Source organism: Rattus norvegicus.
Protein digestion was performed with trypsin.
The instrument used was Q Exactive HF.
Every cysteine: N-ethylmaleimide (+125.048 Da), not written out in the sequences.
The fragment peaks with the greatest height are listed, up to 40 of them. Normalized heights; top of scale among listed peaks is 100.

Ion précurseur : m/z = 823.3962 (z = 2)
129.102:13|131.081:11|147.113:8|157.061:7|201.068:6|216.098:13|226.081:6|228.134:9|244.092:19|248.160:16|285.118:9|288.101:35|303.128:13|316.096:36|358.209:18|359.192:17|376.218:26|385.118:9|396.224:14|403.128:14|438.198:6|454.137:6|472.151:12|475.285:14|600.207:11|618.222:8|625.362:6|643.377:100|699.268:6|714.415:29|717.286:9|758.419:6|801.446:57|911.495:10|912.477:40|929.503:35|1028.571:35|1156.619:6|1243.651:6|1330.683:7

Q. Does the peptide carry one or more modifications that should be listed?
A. No.

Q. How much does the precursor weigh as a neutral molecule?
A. 1644.778 Da, which is the difference m/z − 1.00728 multiplied by 2.

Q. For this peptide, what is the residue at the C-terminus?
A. Lysine, i.e. K.

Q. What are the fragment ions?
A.
147.113	y_1
248.160	y_2
376.218	y_3
475.285	y_4
643.377	y_6
714.415	y_7
801.446	y_8
929.503	y_9
1028.571	y_10
1243.651	y_12
1330.683	y_13
316.096	b_2
403.128	b_3
618.222	b_5
717.286	b_6
129.102	y_1-H2O
358.209	y_3-H2O
359.192	y_3-NH3
625.362	y_6-H2O
911.495	y_9-H2O
912.477	y_9-NH3
385.118	b_3-H2O
472.151	b_4-H2O
600.207	b_5-H2O
288.101	a_2
216.098	SQ internal
228.134	QV internal
285.118	SSQ-H2O internal
303.128	SSQ internal
396.224	PAVQ internal

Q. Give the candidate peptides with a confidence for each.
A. SCSSQVQSAPAVQTK - very high

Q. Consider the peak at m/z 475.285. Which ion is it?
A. Peak m/z 475.285 -> y_4: the last 4 residues (VQTK), charge 1+.